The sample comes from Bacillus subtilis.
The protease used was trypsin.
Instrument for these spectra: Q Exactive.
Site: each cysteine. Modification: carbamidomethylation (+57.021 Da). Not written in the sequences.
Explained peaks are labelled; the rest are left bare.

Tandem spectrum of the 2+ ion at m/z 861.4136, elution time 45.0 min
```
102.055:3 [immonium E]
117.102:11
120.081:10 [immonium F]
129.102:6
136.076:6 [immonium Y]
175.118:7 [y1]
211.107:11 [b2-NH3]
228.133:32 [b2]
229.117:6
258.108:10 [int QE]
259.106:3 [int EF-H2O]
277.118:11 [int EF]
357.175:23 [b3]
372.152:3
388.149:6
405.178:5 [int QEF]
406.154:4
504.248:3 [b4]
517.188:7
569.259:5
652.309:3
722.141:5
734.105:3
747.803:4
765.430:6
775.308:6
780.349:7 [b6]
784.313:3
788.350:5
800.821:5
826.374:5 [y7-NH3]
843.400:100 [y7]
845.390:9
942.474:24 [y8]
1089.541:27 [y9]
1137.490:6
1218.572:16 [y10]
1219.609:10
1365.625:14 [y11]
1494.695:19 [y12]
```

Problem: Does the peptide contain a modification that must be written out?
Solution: No, none.

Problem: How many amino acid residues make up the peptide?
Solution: It contains 14 residues.

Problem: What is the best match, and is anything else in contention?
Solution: VQEFEFVPTSGYYR
Confidence: high, 99%

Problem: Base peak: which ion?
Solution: The peak at m/z 843.400 is the ion y7, which here means the last 7 residues (PTSGYYR), charge 1+.

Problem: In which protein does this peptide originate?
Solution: Sporulation-control protein spo0M (spo0M, P71088), residues 172 to 185.